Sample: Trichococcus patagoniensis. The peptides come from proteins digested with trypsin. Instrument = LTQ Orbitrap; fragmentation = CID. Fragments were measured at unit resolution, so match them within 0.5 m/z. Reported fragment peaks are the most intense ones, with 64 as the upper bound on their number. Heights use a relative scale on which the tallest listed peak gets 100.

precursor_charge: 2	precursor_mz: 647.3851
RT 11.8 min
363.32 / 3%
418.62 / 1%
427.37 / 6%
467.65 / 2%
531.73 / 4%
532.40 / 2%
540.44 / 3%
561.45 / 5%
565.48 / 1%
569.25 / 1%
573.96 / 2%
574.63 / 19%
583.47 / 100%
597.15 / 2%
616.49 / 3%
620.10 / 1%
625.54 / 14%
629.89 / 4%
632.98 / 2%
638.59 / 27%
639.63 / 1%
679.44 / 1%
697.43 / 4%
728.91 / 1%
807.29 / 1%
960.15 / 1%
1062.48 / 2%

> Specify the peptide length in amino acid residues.
Residue count: 11.

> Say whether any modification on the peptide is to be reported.
No.

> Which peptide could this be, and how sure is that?
- ITPERPLPSRK (prob. 0.98)

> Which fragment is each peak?
ion	m/z
y7(2+)	427.37
y9(2+)	540.44
b10(2+)	574.63
b5	597.15
y6	697.43
b7	807.29
y9-17	1062.48

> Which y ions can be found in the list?
y6, y7 and y9.